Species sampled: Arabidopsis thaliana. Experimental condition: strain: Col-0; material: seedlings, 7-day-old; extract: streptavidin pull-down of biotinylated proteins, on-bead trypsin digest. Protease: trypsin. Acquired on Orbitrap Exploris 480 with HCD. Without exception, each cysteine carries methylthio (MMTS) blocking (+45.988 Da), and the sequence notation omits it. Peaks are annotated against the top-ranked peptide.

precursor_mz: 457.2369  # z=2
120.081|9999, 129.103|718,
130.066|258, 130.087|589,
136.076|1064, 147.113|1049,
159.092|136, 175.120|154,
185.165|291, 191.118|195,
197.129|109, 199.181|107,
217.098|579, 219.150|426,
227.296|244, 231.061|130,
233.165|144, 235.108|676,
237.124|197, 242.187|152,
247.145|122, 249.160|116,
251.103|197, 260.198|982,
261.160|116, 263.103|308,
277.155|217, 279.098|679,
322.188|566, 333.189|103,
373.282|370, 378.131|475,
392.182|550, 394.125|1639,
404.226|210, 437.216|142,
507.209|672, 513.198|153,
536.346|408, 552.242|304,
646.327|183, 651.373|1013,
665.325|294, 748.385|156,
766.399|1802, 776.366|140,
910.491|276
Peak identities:
147.113: y1 +K
260.198: y2 +I
373.282: y3 +L
536.346: y4 +Y
651.373: y5 +D
766.399: y6 +D
263.103: b2 +FD
378.131: b3 +D
129.103: y1-H2O
130.087: y1-NH3
242.187: y2-H2O
748.385: y6-H2O
235.108: a2
231.061: internal-DD
249.160: internal-YL-CO
251.103: internal-DY-CO
277.155: internal-YL
279.098: internal-DY
392.182: internal-DYL
394.125: internal-DDY
507.209: internal-DDYL
120.081: imm. F
136.076: imm. Y
Rank 1: FDDYLIK [secure]
Elemental formula: C44H64N8O13
Monoisotopic mass: 912.4593 Da
Error: -0.0 ppm
Share of listed intensity explained: 81%
Cleavages seen: 6 of 6
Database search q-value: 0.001
Observed mass: 912.459 Da
Residues whose order the peaks leave open: none